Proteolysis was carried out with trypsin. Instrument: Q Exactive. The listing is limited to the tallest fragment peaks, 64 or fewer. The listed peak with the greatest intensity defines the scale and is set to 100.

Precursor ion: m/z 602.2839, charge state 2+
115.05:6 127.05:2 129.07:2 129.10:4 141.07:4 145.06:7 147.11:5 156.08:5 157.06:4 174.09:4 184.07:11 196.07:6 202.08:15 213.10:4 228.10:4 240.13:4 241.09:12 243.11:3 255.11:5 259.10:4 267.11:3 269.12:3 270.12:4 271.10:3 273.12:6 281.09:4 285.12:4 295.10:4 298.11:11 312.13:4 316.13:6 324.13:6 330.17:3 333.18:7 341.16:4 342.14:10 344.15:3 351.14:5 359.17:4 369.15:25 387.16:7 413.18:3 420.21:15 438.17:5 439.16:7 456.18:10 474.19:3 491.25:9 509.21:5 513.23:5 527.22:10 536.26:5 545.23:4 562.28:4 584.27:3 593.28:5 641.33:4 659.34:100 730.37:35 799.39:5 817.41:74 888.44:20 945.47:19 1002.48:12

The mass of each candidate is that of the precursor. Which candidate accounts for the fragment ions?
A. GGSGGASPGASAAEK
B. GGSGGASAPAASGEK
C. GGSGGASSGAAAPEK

Select B (GGSGGASAPAASGEK).

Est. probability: 0.99
Marked peaks:
115.05	b2
127.05	internal GS-H2O
129.07	internal GA
129.10	y1-H2O
145.06	internal GS
147.11	y1
174.09	a3
184.07	b3-H2O
202.08	b3
240.13	internal APA
241.09	b4-H2O
259.10	b4
273.12	internal SGGA
298.11	b5-H2O
316.13	b5
330.17	y7^2+
333.18	y3
359.17	a6
369.15	b6-H2O
387.16	b6
420.21	y4
456.18	b7-H2O
474.19	b7
491.25	y5
513.23	internal PAASGE
527.22	b8-H2O
536.26	y13-H2O^2+
545.23	b8
562.28	y6
593.28	precursor-H2O^2+
641.33	y7-H2O
659.34	y7
730.37	y8
799.39	y9-H2O
817.41	y9
888.44	y10
945.47	y11
1002.48	y12